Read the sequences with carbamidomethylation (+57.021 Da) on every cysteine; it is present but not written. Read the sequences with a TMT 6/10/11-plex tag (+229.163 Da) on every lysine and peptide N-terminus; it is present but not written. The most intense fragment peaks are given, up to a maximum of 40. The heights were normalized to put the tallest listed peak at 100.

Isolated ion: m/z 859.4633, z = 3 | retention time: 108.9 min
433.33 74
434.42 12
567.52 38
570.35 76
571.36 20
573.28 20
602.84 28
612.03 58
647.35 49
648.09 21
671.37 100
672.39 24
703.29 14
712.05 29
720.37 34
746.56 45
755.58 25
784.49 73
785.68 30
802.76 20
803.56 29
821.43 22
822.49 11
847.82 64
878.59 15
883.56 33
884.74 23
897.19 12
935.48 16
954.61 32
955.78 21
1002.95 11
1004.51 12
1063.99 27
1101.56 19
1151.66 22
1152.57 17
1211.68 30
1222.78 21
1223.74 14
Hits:
  NTQFTGGSEAAESLAVLTHGK, very high
Monoisotopic mass: 2575.3648 Da
Bond coverage: 14 of 20
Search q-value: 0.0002
Species: Paratrimastix pyriformis
Fragment assignments: 433.33 y2; 434.42 y2 isotope; 570.35 y3; 571.36 y3 isotope; 573.28 b3; 602.84 b10-H2O++; 612.03 b10++; 647.35 b11++; 671.37 y4; 672.39 y4 isotope; 712.05 b12++; 720.37 b4; 746.56 b13-H2O++; 755.58 b13++; 784.49 y5; 785.68 y5 isotope; 821.43 b5 or y14++; 847.82 b15++; 878.59 y16++ or b6; 883.56 y6; 884.74 y6 isotope; 897.19 b16++; 935.48 b7; 954.61 y7; 955.78 y7 isotope; 1002.95 y18++; 1004.51 b8-H2O or b18++; 1151.66 b9; 1152.57 b9 isotope

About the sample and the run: The sample material stems from Paratrimastix pyriformis. Sample conditions: material: cells; tmt channels: differential centrifugation subcellular fractions (LOPIT). Digested with trypsin. Acquired on Orbitrap Fusion with CID. Fragment m/z values are accurate only to about 0.5.